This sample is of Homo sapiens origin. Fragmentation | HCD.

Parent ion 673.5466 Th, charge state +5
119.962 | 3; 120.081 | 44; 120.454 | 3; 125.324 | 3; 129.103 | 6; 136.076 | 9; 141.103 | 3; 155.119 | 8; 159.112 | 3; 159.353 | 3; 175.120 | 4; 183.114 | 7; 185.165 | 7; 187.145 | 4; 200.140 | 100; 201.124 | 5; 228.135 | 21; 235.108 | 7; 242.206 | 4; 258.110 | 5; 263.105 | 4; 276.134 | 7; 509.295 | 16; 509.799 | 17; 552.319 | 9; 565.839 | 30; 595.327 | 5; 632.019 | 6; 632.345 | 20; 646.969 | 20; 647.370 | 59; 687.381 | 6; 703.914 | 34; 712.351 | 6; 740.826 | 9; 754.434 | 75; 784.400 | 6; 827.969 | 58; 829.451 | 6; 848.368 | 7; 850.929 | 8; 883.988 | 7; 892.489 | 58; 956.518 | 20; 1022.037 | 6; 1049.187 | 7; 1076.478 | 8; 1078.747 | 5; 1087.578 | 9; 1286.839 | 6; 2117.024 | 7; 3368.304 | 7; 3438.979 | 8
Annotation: y1 175.120, y9++ 509.295, y10++ 565.839, y11++ 647.370, y12++ 703.914, y13++ 754.434, y14++ 827.969, y14+++ 552.319, y15++ 892.489, y15+++ 595.327, y16++ 956.518, y18++ 1087.578, y15-NH3++ 883.988, int. LS-H2O 183.114, int. LS 201.124, int. DF-CO 235.108, int. QE 258.110, int. DF 263.105, int. FQ 276.134, F immonium 120.081, Y immonium 136.076, y9++ M+1 509.799
Ranked matches: {"IC(+57.02)SVDTC(+57.02)KLLDFQEFTLYLSTRKIEGAR": 0.80, "ISC(+57.02)VDTC(+57.02)KLLDFQEFTLYLSTRKIEGAR": 0.05}
These differ by one swap of neighbours.
Measured neutral mass: 3362.697 Da